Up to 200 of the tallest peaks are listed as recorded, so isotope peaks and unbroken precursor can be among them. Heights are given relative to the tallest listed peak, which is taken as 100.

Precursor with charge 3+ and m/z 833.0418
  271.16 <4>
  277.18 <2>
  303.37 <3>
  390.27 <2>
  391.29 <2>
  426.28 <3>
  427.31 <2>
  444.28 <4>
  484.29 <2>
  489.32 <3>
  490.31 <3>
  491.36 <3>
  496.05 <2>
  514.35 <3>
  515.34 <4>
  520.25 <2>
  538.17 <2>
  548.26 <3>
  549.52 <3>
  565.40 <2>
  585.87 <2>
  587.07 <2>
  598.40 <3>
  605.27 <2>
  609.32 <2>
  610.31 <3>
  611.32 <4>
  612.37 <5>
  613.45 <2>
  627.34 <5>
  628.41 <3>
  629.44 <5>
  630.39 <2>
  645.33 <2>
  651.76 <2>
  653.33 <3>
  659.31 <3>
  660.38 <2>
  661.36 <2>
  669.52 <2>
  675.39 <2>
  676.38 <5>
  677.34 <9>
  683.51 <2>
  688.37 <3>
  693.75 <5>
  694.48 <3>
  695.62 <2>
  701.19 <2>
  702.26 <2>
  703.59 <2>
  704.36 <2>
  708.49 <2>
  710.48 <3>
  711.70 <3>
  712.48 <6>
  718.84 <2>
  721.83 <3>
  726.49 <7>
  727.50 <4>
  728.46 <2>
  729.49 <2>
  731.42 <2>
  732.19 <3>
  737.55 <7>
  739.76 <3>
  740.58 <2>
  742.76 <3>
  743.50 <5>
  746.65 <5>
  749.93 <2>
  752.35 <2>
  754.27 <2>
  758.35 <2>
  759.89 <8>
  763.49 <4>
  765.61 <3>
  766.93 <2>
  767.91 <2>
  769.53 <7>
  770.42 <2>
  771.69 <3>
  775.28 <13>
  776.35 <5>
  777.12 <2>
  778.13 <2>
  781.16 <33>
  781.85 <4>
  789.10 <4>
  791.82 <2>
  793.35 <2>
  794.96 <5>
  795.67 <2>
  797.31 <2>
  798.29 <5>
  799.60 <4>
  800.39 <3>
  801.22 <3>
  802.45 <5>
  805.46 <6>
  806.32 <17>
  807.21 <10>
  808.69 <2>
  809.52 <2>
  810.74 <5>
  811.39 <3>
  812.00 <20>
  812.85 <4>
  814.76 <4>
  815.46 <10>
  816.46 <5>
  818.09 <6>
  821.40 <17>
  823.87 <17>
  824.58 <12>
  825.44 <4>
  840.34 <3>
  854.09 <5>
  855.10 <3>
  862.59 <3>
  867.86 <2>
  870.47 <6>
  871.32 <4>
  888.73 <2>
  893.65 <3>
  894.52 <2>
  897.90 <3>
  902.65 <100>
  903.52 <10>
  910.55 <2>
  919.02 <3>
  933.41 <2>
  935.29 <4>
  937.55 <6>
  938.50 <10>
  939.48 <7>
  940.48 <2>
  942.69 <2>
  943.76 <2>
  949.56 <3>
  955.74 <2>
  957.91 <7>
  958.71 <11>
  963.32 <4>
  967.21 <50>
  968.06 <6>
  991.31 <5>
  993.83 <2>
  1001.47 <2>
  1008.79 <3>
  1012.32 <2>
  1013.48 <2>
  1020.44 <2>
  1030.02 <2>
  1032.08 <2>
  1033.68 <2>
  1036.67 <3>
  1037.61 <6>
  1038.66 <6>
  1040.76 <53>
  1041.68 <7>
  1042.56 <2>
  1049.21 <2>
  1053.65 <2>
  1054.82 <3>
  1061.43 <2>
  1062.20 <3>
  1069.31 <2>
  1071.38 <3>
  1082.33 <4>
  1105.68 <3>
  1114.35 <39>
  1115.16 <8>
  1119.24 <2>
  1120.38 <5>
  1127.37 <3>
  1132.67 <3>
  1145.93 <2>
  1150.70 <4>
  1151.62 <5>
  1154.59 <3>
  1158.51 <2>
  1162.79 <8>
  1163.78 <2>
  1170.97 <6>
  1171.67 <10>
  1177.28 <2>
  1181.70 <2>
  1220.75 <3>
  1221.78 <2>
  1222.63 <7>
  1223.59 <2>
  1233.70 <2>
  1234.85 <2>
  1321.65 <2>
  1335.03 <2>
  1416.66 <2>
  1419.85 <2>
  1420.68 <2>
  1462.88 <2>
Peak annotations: 426.28 is y3, 612.37 is y5, 613.45 is y5 isotope, 677.34 is b6-NH3, 775.28 is y13++ or y20-H2O+++, 781.16 is y20+++, 806.32 is y7-H2O, 807.21 is y7-H2O isotope, 824.58 is y7, 902.65 is y16++, 967.21 is y17++, 1040.76 is y18++, 1114.35 is y19++
Leading candidate: GVNFM(ox)EPGTEVYEGM(ox)IVGEHNR, probability 0.99
Modified residues: oxidation on M5 and oxidation on M15; Elemental formula: C106H161N29O37S2; Calculated mass: 2496.1050 Da; Share of listed intensity explained: 34%; Cleavages seen: 8 of 21; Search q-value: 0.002; Protein match: Large ribosomal subunit assembly factor BipA (bipA, A0A0H3KC48); Location: 511-532; Measured neutral mass: 2496.104 Da; Stretches of unproven order: G1-V2, P7-M15, I16-V17, G18-E19, H20-R22

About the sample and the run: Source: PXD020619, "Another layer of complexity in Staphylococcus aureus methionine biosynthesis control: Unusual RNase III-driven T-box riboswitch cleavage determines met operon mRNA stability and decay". Sample from Staphylococcus aureus subsp. aureus str. Newman. Experimental condition: strain: Newman; material: cells; medium: chemically defined medium without methionine; treatment: methionine addition after methionine deprivation; dose: 10 mM methionine; time: 60 min after methionine addition; method: Orbitrap Elite, label-free. The protease used was trypsin. Fragmentation type: CID. Fragment tolerance: 0.5 m/z.